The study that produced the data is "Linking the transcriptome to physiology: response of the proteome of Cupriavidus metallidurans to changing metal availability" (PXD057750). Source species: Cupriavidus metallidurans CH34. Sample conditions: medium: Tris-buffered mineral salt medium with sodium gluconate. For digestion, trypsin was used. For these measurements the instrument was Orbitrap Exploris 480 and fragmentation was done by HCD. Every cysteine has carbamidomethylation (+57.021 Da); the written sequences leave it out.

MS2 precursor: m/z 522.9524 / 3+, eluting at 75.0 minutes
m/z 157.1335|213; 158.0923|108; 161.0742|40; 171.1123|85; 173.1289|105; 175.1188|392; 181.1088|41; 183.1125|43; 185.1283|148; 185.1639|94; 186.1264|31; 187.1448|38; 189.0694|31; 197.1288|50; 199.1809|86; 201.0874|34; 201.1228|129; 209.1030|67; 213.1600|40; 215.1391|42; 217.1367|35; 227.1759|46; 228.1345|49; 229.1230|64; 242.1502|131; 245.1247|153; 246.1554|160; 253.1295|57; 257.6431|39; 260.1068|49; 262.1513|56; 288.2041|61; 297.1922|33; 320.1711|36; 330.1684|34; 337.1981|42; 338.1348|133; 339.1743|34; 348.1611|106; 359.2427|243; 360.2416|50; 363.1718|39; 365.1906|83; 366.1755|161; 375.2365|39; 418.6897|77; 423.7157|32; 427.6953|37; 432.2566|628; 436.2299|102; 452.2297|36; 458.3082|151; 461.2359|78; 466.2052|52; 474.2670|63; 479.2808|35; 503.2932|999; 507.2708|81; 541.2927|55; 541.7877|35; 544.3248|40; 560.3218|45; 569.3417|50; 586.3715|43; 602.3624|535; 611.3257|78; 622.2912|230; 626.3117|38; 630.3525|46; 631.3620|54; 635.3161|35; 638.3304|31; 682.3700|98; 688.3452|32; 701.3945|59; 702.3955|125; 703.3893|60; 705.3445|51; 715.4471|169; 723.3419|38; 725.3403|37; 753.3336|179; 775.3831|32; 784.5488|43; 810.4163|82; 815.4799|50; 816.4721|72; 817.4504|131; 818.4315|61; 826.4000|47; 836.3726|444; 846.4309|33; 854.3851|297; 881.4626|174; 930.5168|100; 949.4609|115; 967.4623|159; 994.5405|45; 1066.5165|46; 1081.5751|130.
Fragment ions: 175.1188 y1, 157.1335 a2, 881.4626 y8, 185.1283 b2, 242.1502 b3, 1081.5751 y10, 158.0923 y1-NH3, 682.3700 y6, 810.4163 y7, 611.3257 y5, 229.1230 y4-NH3^2, 474.2670 y4, 288.2041 y2, 541.2927 y10^2, 994.5405 y9
Proposed peptide: LAGMISLAQAHGEIR
ID confidence: secure
Modifications: none | Elemental formula: C67H115N21O20S | Monoisotopic mass: 1565.8348 Da | Matched intensity: 18% | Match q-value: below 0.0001 | Source protein: Transcriptional regulator, TetR familiy (Rmet_4102, Q1LFV7) | Measured neutral mass: 1565.835 Da
Probable co-eluting peptide: GVAHAADMTLVAGLSR (3+), giving 228.1345 b3, 262.1513 y2, 365.1906 b4, 375.2365 y3, 432.2566 y4, 436.2299 b5, 503.2932 y5, 507.2708 b6, 602.3624 y6, 622.2912 b7, 715.4471 y7, 753.3336 b8, 854.3851 b9, 967.4623 b10